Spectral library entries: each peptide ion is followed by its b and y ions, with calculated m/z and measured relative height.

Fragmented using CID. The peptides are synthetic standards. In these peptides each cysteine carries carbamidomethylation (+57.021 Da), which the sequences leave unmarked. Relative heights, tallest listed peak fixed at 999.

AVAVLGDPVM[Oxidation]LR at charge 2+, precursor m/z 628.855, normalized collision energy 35
242.150	90	b3
288.203	30	y2
341.218	200	b4
435.238	30	y3
454.302	370	b5
458.750	50	y8++
508.284	90	y9++
511.324	120	b6
534.307	30	y4
543.802	170	y10++
593.337	50	y11++
746.387	200	y6
803.408	999	y7
822.472	20	b9
916.492	420	y8
969.507	20	b10
1015.560	50	y9
1082.591	20	b11
1086.598	20	y10

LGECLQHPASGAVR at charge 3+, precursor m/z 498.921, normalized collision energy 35
171.113	60	b2
274.187	10	y2
300.155	40	b3
329.188	210	y7++
397.717	280	y8++
402.246	30	y4
419.697	50	b7++
460.186	40	b4
461.746	100	y9++
468.224	10	b8++
489.278	90	y5
518.288	120	y10++
560.315	30	y6
573.270	30	b5
598.304	470	y11++
657.368	160	y7
662.825	490	y12++
691.336	999	y13++
701.329	50	b6
794.427	30	y8
838.388	70	b7

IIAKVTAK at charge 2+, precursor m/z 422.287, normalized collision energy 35
147.113	70	y1
218.150	20	y2
227.175	200	b2
298.213	30	b3
309.203	60	y6++
319.198	20	y3
365.745	210	y7++
525.376	20	b5
546.361	80	y5
617.398	999	y6
626.424	10	b6
697.461	60	b7
730.482	60	y7

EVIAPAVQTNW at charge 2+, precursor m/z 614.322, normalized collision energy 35
205.097	120	y1
229.118	90	b2
319.140	70	y2
342.202	190	b3
413.239	360	b4
420.188	170	y3
510.292	100	b5
548.246	829	y4
581.329	130	b6
647.315	120	y5
680.398	939	b7
718.352	20	y6
808.456	240	b8
815.405	999	y7
886.442	310	y8
909.504	100	b9
999.526	40	y9
1023.547	230	b10
1098.594	40	y10